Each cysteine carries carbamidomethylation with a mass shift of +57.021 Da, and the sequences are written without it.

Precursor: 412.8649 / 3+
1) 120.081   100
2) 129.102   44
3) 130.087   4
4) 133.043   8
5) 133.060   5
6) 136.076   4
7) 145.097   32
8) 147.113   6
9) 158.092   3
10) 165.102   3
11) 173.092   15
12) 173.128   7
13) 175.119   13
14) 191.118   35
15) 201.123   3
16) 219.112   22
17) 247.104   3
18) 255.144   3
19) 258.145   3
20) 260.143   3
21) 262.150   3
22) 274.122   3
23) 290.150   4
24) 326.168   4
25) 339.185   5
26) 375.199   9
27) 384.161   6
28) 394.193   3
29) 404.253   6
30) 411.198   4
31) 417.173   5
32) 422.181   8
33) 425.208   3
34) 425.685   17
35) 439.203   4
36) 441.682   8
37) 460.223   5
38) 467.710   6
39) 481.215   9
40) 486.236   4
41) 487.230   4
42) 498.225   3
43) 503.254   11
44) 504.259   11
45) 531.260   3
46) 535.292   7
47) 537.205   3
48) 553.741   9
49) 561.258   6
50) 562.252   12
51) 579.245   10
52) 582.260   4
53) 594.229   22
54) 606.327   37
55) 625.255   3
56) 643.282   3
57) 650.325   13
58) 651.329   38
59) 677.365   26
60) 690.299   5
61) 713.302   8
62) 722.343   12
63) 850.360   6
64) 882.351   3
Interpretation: LSSVHMTPHGGN
Match confidence: 0.90
Mods: none | Chemical formula: C51H81N17O17S | Monoisotopic mass: 1235.5717 Da | Mass error: +0.9 ppm | Matched intensity: 14% | Backbone bonds with an ion: 9 of 11 | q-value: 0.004 | Protein match: Cystatin fetuin-B-type domain-containing protein (A0A8P4G3X5) | Position in protein: 64-75 | Species: Dicentrarchus labrax | Measured neutral mass: 1235.573 Da | Cleavage: one end was not made by the enzyme | Order taken from the database: S3-V4
Annotation:
425.69 → y8++
562.25 → y11++
481.22 → y5
553.74 → y11-NH3++
713.30 → y7
173.13 → a2
850.36 → y8
384.16 → y4
133.06 → y1
417.17 → y8-NH3++
582.26 → y6
201.12 → b2
247.10 → y3

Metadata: Species: Dicentrarchus labrax. Recorded for this sample: material: blood serum. Proteolytic enzyme: trypsin. Measured on Orbitrap Exploris 480.